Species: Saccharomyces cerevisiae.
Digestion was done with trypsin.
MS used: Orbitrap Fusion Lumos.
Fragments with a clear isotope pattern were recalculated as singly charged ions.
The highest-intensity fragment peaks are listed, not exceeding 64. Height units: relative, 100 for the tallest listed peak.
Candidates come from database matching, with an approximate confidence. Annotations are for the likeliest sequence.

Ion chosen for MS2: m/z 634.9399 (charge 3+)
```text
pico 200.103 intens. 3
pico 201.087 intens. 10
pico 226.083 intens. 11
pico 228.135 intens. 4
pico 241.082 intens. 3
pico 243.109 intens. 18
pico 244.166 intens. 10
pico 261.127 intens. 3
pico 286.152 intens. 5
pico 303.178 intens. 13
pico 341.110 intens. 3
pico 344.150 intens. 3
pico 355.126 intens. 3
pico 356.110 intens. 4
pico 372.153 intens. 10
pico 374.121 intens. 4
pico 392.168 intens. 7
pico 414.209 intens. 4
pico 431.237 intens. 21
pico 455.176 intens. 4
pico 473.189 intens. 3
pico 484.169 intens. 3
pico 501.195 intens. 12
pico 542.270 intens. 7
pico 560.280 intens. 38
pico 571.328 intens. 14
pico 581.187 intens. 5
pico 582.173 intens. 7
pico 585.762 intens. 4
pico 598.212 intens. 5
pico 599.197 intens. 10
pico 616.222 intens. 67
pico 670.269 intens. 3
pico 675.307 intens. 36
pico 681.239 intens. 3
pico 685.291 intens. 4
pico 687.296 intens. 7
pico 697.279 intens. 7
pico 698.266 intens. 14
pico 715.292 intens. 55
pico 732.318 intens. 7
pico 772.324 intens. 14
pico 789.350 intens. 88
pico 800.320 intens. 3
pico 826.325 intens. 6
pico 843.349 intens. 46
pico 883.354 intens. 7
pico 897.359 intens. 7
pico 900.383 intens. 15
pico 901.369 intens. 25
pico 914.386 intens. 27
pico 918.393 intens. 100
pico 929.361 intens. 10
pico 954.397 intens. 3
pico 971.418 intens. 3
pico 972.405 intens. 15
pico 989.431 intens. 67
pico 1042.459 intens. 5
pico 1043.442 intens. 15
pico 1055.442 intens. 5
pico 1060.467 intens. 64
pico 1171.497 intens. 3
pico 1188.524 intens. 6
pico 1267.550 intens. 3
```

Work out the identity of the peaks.
mz,ion
303.178,y2
431.237,y3
560.280,y4
675.307,y5
789.350,y6
918.393,y7
989.431,y8
1060.467,y9
1188.524,y10
243.109,b2
372.153,b3
501.195,b4
616.222,b5
715.292,b6
843.349,b7
914.386,b8
286.152,y2-NH3
414.209,y3-NH3
542.270,y4-H2O
772.324,y6-NH3
900.383,y7-H2O
901.369,y7-NH3
971.418,y8-H2O
972.405,y8-NH3
1042.459,y9-H2O
1043.442,y9-NH3
1171.497,y10-NH3
585.762,y10-H2O++
226.083,b2-NH3
355.126,b3-NH3
484.169,b4-NH3
598.212,b5-H2O
599.197,b5-NH3
697.279,b6-H2O
698.266,b6-NH3
826.325,b7-NH3
897.359,b8-NH3
687.296,a6
200.103,internal QA
201.087,internal AE
228.135,internal VQ
356.110,internal EED-H2O
374.121,internal EED
473.189,internal EEDV

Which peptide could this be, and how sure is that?
#1 NQEEDVQAAENDEQQR | 99%

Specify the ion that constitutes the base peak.
Ion: y7. m/z: 918.393. Corresponds to the last 7 residues (ENDEQQR), charge 1+.